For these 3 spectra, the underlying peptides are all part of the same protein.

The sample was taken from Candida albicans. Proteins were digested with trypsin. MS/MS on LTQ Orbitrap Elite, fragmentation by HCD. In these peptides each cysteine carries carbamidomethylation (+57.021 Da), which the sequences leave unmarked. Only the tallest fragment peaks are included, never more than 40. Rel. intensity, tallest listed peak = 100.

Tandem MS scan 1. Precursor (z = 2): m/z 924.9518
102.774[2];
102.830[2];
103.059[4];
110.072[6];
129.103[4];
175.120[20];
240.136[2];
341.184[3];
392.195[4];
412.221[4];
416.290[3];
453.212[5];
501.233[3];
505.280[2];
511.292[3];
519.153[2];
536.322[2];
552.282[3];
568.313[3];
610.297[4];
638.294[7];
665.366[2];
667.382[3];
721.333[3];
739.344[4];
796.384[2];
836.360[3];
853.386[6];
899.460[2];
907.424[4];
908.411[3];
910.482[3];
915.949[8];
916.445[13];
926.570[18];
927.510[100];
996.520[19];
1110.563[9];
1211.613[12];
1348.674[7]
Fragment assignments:
ion	m/z
immonium H	110.072
y1	175.120
b2-H2O	240.136
y3	453.212
b4	501.233
y4	552.282
a5	610.297
b5	638.294
y5	665.366
b6-H2O	721.333
b6	739.344
y13^2	796.384
b7-NH3	836.360
b7	853.386
y7	899.460
parent-H2O^2	915.949
parent-NH3^2	916.445
y8	996.520
y9	1110.563
y10	1211.613
y11	1348.674
Sequences that fit:
- KENEHTNPSFLVYDR [firm]

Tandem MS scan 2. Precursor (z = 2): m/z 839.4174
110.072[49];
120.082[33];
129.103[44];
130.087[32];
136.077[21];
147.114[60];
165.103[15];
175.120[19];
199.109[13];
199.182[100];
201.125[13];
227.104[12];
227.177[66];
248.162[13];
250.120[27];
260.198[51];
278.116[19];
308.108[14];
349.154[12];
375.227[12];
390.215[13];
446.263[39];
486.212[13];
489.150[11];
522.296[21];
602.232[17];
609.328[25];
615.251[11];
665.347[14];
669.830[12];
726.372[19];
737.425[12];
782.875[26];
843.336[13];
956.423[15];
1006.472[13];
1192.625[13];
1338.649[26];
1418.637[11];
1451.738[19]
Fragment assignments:
ion	m/z
immonium H	110.072
immonium F	120.082
y1-H2O	129.103
y1-NH3	130.087
immonium Y	136.077
y1	147.114
internal-TV	201.125
a2	250.120
y2	260.198
b2	278.116
b3	349.154
y3	375.227
b4	486.212
y4	522.296
b5	615.251
y11^2	665.347
b7	843.336
b8	956.423
y10	1192.625
b12	1418.637
Sequences that fit:
- NYAHENNITVFDIK [firm]
Probably co-isolated: IIIDDEELKYPTTK, 2+, precursor 839.45. Ions: b2 227.177, y2 248.162, y4 446.263, y5 609.328, y6 737.425, y11 1338.649, y12 1451.738

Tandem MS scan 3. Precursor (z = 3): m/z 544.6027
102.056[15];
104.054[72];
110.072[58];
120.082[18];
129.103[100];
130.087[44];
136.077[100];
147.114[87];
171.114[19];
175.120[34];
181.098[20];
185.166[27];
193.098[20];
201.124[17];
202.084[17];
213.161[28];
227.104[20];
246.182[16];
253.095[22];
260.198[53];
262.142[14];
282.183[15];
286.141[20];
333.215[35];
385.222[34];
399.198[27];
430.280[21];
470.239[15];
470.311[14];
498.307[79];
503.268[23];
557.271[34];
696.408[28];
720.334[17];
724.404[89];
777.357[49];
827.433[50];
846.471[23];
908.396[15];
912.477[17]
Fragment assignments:
ion	m/z
immonium E	102.056
immonium M	104.054
immonium H	110.072
y1-H2O	129.103
y1-NH3	130.087
immonium Y	136.077
y1	147.114
internal-PE	227.104
internal-HD	253.095
y2	262.142
b3	385.222
y3	399.198
y4	470.239
a4	470.311
b4	498.307
y5	557.271
a6	696.408
y6	720.334
b6	724.404
y7	777.357
y8	908.396
Sequences that fit:
- IRDIPEMGYSAHDK [firm]

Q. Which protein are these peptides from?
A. Medium-chain fatty acid-CoA ligase (FAA21, A0A1D8PJI7).

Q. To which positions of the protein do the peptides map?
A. NYAHENNITVFDIK (236-249), KENEHTNPSFLVYDR (406-420), IRDIPEMGYSAHDK (497-510).

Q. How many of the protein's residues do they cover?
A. Covered: 43 of 718 residues = 6%.